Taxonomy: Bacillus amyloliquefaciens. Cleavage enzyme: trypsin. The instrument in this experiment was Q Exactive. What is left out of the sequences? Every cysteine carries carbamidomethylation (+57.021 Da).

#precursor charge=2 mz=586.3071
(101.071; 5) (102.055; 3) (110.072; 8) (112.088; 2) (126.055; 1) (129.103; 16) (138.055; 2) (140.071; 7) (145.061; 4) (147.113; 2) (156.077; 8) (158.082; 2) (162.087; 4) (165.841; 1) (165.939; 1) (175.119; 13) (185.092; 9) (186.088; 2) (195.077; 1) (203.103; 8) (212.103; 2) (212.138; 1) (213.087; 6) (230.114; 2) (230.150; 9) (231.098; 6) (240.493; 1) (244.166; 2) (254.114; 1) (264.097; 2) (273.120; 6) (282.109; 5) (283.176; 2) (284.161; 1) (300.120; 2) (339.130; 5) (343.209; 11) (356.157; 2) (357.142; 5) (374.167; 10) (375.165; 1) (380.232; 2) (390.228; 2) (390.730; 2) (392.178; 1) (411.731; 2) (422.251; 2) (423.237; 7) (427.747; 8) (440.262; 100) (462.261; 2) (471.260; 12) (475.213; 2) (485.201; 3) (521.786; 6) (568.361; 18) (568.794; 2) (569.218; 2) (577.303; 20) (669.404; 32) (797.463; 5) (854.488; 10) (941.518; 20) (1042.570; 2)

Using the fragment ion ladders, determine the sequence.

Neutral mass 1170.600 Da (precursor m/z 586.3071, 2+).

The y ions, taken from the C-terminus, build up from water plus a proton (19.018):
y1 175.119: +156.101 = R
y3 343.209: +168.090 = a gap (could be A + P, in either order)
y4 440.262: +97.053 = P
y5 568.361: +128.099 = K
y6 669.404: +101.043 = T
y7 797.463: +128.059 = Q
y8 854.488: +57.025 = G
y9 941.518: +87.030 = S
y10 1042.570: +101.052 = T
Final y -> MH+: 129.04 = E

From these steps alone: ETSGQTKP[168.090]R.

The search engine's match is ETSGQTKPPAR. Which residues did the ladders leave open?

Gap 168.090 -> PA (168.090)
Whole peptide: calculated 1170.599 Da, measured 1170.600.

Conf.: very strong
Peak assignments: 101.07 = immonium Q, 102.06 = a1, 112.09 = immonium R-NH3, 145.06 = internal-SG, 175.12 = y1, 186.09 = internal-GQ, 203.10 = a2, 212.10 = internal-QT-H2O, 212.14 = internal-TK-H2O, 213.09 = b2-H2O, 230.11 = internal-QT, 230.15 = internal-TK, 231.10 = b2, 273.12 = internal-SGQ, 300.12 = b3-H2O, 343.21 = y3, 357.14 = b4-H2O, 374.17 = internal-TSGQ, 390.23 = y7-H2O(2+), 390.73 = y7-H2O(2+) isotope, 422.25 = y4-H2O, 423.24 = y4-NH3, 427.75 = y8(2+), 440.26 = y4, 462.26 = y9-H2O(2+), 471.26 = y9(2+), 485.20 = b5-H2O, 521.79 = y10(2+), 568.36 = y5, 577.30 = p-H2O(2+), 669.40 = y6, 797.46 = y7, 854.49 = y8, 941.52 = y9, 1042.57 = y10